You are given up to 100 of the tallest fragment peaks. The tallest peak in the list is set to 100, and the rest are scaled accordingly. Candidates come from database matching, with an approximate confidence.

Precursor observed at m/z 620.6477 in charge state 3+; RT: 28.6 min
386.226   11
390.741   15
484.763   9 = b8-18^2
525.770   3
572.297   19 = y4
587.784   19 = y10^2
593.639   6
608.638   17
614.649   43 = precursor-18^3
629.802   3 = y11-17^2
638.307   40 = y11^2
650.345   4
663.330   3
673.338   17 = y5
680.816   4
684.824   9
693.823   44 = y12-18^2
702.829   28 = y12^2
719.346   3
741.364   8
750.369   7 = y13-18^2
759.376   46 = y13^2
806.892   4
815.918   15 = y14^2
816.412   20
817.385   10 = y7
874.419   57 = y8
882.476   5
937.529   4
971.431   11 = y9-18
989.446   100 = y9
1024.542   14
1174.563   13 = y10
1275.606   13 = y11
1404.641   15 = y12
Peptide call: QTLLETK[Carbamidomethyl]DGGSTWNPR (probable, 90%)
PTMs: carbamidomethylation on K7 | Formula: C79H126N24O28 | Error: +2.1 ppm | Share of listed intensity explained: 80% | Bonds covered: 10 of 15 | Precursor neutral mass: 1858.921 Da

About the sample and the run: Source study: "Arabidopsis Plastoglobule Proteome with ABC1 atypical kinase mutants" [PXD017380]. Source species: Arabidopsis thaliana. Sample details: strain: Col-0; time: 2.5 weeks growth; medium: soil, 16 hour photoperiod. The sample was digested using trypsin. The experiment used Q Exactive as its mass spectrometer.